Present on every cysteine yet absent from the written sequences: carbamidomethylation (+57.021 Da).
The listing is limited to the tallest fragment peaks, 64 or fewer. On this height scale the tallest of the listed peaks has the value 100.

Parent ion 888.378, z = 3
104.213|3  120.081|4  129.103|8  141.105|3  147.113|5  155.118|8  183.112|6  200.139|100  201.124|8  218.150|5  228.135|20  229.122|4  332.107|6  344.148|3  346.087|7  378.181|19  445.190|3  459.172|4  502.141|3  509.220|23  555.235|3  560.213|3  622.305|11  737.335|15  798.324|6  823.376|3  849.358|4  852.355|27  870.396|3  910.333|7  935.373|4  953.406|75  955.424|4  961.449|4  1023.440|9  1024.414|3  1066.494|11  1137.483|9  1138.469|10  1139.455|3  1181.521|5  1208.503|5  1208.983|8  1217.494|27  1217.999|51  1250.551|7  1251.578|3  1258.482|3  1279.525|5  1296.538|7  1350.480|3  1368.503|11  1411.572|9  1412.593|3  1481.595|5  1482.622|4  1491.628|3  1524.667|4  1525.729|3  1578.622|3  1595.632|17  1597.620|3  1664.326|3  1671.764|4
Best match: ICDISCDKFLDDDITDDIMCAK (confidence 98%)
Modified residues: only the fixed ones | Matched intensity: 56% | Bond coverage: 13 of 21 | Protein match: Alpha-lactalbumin (LALBA, P00709) | Residues the ladder does not order: I1-F9
Ion assignments: {"120.081": "imm. F", "129.103": "y1-H2O", "147.113": "y1", "200.139": "y2-H2O", "201.124": "y2-NH3", "218.150": "y2", "332.107": "internal TDD", "344.148": "internal LDD", "346.087": "internal DDD", "378.181": "y3", "445.190": "internal DDIT", "459.172": "internal LDDD", "509.220": "y4", "622.305": "y5", "737.335": "y6", "852.355": "y7", "953.406": "y8", "1066.494": "y9", "1181.521": "y10", "1279.525": "y11-NH3", "1296.538": "y11", "1411.572": "y12", "1482.622": "b12", "1524.667": "y13"}

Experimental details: Organism: Homo sapiens. Tandem mass spectra were obtained by HCD.